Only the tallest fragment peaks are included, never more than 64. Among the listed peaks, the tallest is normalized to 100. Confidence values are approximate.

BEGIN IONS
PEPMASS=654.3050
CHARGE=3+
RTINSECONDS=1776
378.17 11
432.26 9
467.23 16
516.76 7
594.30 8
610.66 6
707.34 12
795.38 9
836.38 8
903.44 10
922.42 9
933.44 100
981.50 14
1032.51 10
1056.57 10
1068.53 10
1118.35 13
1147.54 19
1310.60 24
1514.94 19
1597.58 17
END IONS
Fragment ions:
933.44 → y7
1310.60 → y10
1147.54 → y9
467.23 → y7++
707.34 → y5
378.17 → int. VYD
1032.51 → y8
432.26 → y3
836.38 → y6
516.76 → y8++
Putative peptide: TSAEYVYDVPEGW[Dioxidation]KER (40%); something unlisted (60%)

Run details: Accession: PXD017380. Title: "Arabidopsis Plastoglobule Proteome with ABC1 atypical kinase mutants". The origin of the sample is Arabidopsis thaliana. Digestion protease: trypsin. MS instrument: Q Exactive.